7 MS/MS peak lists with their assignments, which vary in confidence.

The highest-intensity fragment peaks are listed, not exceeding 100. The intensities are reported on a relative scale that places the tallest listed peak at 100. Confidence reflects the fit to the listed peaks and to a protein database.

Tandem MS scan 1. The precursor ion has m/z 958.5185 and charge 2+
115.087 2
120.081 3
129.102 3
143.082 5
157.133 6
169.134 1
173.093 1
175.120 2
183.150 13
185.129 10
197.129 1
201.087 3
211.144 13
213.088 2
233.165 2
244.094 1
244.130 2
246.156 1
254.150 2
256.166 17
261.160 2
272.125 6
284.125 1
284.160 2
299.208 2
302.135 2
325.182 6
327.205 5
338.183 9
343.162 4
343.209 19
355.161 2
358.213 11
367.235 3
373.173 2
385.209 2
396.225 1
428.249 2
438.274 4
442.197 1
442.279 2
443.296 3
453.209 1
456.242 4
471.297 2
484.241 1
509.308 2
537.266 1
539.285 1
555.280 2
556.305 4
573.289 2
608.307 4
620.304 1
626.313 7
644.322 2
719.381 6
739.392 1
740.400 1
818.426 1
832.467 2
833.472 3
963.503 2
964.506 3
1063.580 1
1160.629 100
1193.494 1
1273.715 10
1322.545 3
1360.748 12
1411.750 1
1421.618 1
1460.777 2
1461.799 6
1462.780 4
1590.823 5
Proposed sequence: AIAAETSLPVMLYNVPGR[Methyl]
Reliability: 70%
Next best: none of these [30%]
Interpreted peaks: 157.133 a2; 185.129 b2; 246.156 y2; 254.150 int. VPG; 256.166 b3; 272.125 int. AAE; 284.125 int. AET-H2O; 299.208 a4; 302.135 int. AET; 327.205 b4; 343.209 y3; 373.173 int. AAET; 385.209 int. IAAE; 428.249 a5; 442.279 y4; 456.242 b5; 539.285 b6-H2O; 626.313 b7-H2O; 644.322 b7; 719.381 y6; 739.392 b8-H2O; 832.467 y7; 963.503 y8; 1460.777 y13

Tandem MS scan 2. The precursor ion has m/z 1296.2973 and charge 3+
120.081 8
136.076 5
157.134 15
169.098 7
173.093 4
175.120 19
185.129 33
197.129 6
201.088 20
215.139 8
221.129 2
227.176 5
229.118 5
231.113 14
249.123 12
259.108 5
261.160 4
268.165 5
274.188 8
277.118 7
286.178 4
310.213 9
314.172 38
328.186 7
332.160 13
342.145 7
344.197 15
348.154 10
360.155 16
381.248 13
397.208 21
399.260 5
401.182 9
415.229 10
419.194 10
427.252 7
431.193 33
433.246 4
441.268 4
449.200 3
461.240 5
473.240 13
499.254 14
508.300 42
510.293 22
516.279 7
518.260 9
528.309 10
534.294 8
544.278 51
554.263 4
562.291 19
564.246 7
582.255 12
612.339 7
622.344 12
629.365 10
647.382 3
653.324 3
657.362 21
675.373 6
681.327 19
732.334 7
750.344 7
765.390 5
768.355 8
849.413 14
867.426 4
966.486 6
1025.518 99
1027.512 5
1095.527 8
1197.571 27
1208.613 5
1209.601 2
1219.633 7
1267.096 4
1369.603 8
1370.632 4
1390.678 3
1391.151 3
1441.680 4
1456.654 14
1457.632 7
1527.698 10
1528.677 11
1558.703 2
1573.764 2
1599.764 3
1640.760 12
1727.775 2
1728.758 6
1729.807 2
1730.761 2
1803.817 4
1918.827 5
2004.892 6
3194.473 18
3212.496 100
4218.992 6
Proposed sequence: LAEFTIPAYSYVSVVELSNYLASGDGDPYE[Methyl]NPHVR
Reliability: 90%
Next best: none in contention
Interpreted peaks: 120.081 immonium F; 136.076 immonium Y; 157.134 a2; 169.098 int. PA; 173.093 int. AE-CO; 175.120 y1; 185.129 b2; 197.129 int. TI-H2O; 201.088 int. AE; 215.139 int. TI; 221.129 int. FT-CO; 229.118 int. VE; 231.113 int. FT-H2O; 249.123 int. FT; 259.108 int. EF-H2O; 274.188 y2; 277.118 int. EF; 286.178 a3; 314.172 b3; 328.186 int. VVE; 332.160 int. PAY; 348.154 int. AEF; 419.194 int. PAYS; 433.246 a4; 441.268 int. VVEL; 461.240 b4; 508.300 y4; 534.294 a5; 544.278 b5-H2O; 562.291 b5; 582.255 int. PAYSY; 622.344 y5; 647.382 a6; 657.362 b6-H2O; 675.373 b6; 681.327 int. PAYSYV; 765.390 y6; 1025.518 y8; 1197.571 y10; 1369.603 y12; 1456.654 y13; 1527.698 y14; 1640.760 y15; 1803.817 y16; 2004.892 y18; 3194.473 y29-H2O; 3212.496 y29

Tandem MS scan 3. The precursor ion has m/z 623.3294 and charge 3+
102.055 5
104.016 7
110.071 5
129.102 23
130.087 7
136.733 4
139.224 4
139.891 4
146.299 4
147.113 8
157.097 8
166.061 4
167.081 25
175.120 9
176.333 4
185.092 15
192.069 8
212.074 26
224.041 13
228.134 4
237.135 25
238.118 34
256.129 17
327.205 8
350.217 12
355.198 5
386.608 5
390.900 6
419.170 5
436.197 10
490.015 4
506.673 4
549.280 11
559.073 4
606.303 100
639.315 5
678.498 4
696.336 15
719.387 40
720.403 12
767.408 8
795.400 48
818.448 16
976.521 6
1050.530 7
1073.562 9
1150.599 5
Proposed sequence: VHISN[+0.9840]SGVPSAVIGIC[+71.0371]SR
Reliability: 85%
Next best: none of these [15%]
Interpreted peaks: 110.071 immonium H; 129.102 int. GV-CO; 157.097 int. GV; 167.081 int. PS-H2O; 175.120 y1; 185.092 int. PS; 237.135 b2; 238.118 int. PSA-H2O; 256.129 int. PSA; 350.217 b3; 355.198 int. VPSA; 419.170 y3-NH3; 436.197 y3; 549.280 y4; 606.303 y5; 639.315 b6; 696.336 b7; 719.387 y6; 767.408 a8; 795.400 b8; 818.448 y7; 976.521 y9; 1050.530 b11; 1073.562 y10

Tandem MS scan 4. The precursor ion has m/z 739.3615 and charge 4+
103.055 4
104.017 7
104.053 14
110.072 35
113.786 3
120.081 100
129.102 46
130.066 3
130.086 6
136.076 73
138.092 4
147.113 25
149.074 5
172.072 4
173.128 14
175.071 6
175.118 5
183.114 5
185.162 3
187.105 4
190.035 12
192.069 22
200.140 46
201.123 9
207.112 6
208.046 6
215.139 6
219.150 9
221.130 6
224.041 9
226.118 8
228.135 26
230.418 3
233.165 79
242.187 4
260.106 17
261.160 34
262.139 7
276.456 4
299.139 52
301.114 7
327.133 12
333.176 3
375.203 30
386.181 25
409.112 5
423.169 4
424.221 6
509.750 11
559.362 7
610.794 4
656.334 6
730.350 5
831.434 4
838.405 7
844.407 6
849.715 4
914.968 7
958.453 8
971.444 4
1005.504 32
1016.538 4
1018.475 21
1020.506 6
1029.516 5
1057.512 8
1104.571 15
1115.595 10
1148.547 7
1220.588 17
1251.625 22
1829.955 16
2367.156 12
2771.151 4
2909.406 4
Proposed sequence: FIYYATGDSYDRIEKLPQTEMVADK isolated at M+1
Reliability: 90%
Next best: none in contention
Interpreted peaks: 104.053 immonium M; 120.081 immonium F; 129.102 y1-H2O; 130.086 y1-NH3; 136.076 immonium Y; 147.113 y1; 233.165 a2; 261.160 b2; 262.139 y2; 333.176 y3; 424.221 b3; 509.750 y9++; 1018.475 y9; 1148.547 y20++; 2367.156 y21

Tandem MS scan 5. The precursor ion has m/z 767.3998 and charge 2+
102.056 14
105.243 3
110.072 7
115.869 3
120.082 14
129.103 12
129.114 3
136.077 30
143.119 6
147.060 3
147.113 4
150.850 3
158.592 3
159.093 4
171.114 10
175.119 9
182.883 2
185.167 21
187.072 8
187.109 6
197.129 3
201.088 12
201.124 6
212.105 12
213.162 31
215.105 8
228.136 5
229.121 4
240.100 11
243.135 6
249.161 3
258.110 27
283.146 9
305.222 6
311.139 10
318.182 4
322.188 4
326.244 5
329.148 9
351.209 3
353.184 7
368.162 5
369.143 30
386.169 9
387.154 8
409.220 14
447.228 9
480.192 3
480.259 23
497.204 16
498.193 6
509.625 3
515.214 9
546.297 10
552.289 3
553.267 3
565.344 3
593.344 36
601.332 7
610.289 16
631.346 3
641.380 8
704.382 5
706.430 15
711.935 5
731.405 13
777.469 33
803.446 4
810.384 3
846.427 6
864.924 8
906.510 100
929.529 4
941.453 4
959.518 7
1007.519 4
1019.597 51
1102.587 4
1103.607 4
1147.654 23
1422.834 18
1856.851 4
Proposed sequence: Q[Deamidated]GAEQIEAILASFR
Reliability: 99%
Next best: none in contention
Interpreted peaks: 102.056 a1; 120.082 immonium F; 129.114 immonium R; 175.119 y1; 187.072 b2; 201.088 int. AE; 240.100 b3-H2O; 243.135 int. IE; 258.110 b3; 311.139 int. AEQ-H2O; 322.188 y2; 329.148 int. AEQ; 369.143 b4-H2O; 386.169 int. GAEQ; 387.154 b4; 409.220 y3; 480.259 y4; 497.204 b5-H2O; 515.214 b5; 593.344 y5; 610.289 b6-H2O; 706.430 y6; 777.469 y7; 906.510 y8; 1019.597 y9; 1147.654 y10

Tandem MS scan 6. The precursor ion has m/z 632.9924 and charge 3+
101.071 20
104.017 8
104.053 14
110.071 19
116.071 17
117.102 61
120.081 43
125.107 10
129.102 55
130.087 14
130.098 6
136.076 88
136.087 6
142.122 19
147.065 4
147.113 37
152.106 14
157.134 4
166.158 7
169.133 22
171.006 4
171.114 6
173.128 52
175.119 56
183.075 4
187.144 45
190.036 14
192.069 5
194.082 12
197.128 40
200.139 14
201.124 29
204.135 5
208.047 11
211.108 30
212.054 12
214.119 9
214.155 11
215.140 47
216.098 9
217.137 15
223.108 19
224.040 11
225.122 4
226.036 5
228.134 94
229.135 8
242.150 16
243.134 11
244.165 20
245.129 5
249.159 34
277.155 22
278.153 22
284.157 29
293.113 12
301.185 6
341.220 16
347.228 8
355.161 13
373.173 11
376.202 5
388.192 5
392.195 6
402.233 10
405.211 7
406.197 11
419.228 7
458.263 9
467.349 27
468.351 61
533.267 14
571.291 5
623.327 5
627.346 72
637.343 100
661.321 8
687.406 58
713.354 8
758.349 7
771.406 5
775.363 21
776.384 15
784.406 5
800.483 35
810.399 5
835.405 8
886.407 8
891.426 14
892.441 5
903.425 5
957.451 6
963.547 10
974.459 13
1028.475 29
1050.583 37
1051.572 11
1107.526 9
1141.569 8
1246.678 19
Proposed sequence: VQLMGGVALHD[Methyl]GNIAEMK
Reliability: 25%
Next best: VQLMGGVALHDGNIAE[Methyl]MK [20%]; none of these [55%]
Interpreted peaks (best match): 101.071 immonium Q; 104.053 immonium M; 110.071 immonium H; 129.102 y1-H2O; 130.087 y1-NH3; 147.113 y1; 200.139 a2; 211.108 b2-NH3; 228.134 b2; 278.153 y2; 341.220 b3; 571.291 y10++; 713.354 y14++; 810.399 b16++; 891.426 y8; 1028.475 y9; 1141.569 y10

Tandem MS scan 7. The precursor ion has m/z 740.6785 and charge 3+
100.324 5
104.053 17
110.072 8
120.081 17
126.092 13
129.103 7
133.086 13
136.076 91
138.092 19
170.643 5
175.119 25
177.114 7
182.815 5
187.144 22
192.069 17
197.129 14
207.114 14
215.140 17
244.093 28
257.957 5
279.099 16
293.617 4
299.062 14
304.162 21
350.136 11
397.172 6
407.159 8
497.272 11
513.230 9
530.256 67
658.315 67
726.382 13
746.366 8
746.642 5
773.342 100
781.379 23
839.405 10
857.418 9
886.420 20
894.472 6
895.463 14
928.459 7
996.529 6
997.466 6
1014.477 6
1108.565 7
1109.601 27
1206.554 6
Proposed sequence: DYAVWQQSEVHQKWMQ[Deamidated]R
Reliability: 50%
Next best: none of these [50%]
Interpreted peaks: 104.053 immonium M; 110.072 immonium H; 136.076 immonium Y; 175.119 y1; 279.099 b2; 304.162 y2; 350.136 b3; 886.420 y13++; 997.466 y7-NH3; 1206.554 b10

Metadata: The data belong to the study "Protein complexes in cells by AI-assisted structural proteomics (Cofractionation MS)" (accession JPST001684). Organism of origin: Bacillus subtilis subsp. subtilis str. 168. Enzyme used for proteolysis: trypsin. These spectra were measured on Q Exactive.